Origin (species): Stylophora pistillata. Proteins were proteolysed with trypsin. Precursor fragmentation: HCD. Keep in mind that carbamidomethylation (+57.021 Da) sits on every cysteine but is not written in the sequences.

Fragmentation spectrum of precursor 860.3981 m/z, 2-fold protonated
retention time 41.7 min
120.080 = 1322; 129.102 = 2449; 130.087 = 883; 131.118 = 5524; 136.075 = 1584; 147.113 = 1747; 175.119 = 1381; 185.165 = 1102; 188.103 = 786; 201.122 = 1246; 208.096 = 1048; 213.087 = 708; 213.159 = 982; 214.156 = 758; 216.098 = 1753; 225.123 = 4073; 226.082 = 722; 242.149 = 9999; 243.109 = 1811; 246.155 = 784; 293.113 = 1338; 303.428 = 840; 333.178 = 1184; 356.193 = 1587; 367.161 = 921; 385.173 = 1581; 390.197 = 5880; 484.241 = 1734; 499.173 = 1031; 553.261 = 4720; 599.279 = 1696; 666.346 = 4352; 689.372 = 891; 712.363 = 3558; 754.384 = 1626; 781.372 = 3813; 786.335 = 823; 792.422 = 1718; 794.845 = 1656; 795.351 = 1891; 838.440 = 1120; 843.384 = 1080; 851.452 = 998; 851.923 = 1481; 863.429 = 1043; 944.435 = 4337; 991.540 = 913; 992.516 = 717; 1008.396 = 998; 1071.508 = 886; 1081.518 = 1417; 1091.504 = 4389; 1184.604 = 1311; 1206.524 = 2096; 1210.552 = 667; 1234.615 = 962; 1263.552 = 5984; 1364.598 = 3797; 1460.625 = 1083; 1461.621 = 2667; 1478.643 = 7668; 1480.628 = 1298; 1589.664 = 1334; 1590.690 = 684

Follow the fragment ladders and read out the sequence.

A precursor at m/z 860.3981 with charge 2+ means a neutral mass of 1718.782 Da.

y fragments, read from the C-terminus, starting with one water and one proton (19.018):
y1 147.113: +128.095 = K
y ion 333.178: +186.065 = perhaps W, or A + D, or E + G (order unknown)
y ion 390.197: +57.019 = G
y ion 553.261: +163.064 = Y
y ion 666.346: +113.085 = L/I
y ion 781.372: +115.026 = D
y ion 944.435: +163.063 = Y
y ion 1091.504: +147.069 = F
y ion 1206.524: +115.020 = D
y ion 1263.552: +57.028 = G
y ion 1364.598: +101.046 = T
y ion 1478.643: +114.045 = N
Intact peptide (MH+) less the final y ion: 241.15 = perhaps L/I + Q (order unknown)

Starting from a proton (1.007), the b series reads from the N-terminus:
b2 242.149: +241.142 = perhaps L/I + Q (order unknown)
b3 356.193: +114.044 = N

Sequence with mass gaps: <241.142>NTGDFYDLYG<186.065>K. Each L may be isoleucine.

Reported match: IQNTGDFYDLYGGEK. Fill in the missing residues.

The gap of 241.142 is IQ, calculated 241.143.
The gap of 186.065 is GE, calculated 186.064.
Total: 1718.779 Da calculated, 1718.782 Da from the precursor.

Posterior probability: 0.99
Labelled peaks: [(120.080, "Imm-F"), (129.102, "y1-H2O+"), (130.087, "y1-NH3+"), (136.075, "Imm-Y"), (147.113, "y1+"), (188.103, "internal-NT-CO"), (214.156, "a2+"), (216.098, "internal-NT"), (225.123, "b2-NH3+"), (242.149, "b2+"), (243.109, "internal-QN"), (333.178, "y3+"), (356.193, "b3+"), (390.197, "y4+"), (553.261, "y5+"), (666.346, "y6+"), (781.372, "y7+"), (794.845, "y14-H2O++"), (795.351, "y14-H2O++ iso1"), (944.435, "y8+"), (1091.504, "y9+"), (1206.524, "y10+"), (1263.552, "y11+"), (1364.598, "y12+"), (1460.625, "y13-H2O+"), (1461.621, "y13-NH3+"), (1478.643, "y13+"), (1589.664, "y14-NH3+")]